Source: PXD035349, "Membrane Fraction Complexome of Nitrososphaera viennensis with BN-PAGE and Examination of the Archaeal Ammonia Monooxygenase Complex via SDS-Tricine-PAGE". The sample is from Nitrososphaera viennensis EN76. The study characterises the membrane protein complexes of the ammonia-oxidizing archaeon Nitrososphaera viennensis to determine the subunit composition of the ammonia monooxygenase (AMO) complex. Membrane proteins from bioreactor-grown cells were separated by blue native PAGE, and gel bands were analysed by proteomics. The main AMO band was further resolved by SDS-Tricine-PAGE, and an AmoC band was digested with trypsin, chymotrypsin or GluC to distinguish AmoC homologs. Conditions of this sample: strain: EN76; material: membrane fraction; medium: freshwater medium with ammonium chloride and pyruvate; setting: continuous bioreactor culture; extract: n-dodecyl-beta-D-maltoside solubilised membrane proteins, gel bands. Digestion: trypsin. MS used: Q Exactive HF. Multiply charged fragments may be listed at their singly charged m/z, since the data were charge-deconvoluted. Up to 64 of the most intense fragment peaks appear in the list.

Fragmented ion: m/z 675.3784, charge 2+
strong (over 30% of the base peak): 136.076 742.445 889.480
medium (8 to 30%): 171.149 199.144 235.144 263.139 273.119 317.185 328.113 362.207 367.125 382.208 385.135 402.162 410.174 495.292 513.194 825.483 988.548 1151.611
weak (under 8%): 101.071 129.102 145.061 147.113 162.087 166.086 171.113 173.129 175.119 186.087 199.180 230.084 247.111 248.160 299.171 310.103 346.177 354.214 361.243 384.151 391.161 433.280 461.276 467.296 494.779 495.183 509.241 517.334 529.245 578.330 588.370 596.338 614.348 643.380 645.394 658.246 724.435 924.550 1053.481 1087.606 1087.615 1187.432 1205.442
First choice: VVYVM[Oxidation]PGAGVITK - firm, 99%
Mass error: -0.2 ppm | Matched intensity: 69% | Bonds covered: 10 of 12 | Protein's organism: Nitrososphaera viennensis | Observed mass: 1348.742 Da
Matched peaks: 129.102 y(1)-H2O, 136.076 immonium Y, 147.113 y(1), 171.149 a(2), 186.087 int GAG, 199.144 b(2), 235.144 int VY-CO, 247.111 int VM[Oxidation], 248.160 y(2), 263.139 int VY, 361.243 y(3), 362.207 b(3), 382.208 int PGAGV, 410.174 int YVM[Oxidation], 433.280 a(4), 461.276 b(4), 494.779 y(10)++, 495.292 int PGAGVI, 509.241 int VYVM[Oxidation], 517.334 y(5), 588.370 y(6), 643.380 precursor-CH4SO++, 645.394 y(7), 724.435 y(8)-H2O, 742.445 y(8), 825.483 y(9)-CH4SO, 889.480 y(9), 924.550 y(10)-CH4SO, 988.548 y(10), 1087.615 y(11)-CH4SO, 1151.611 y(11)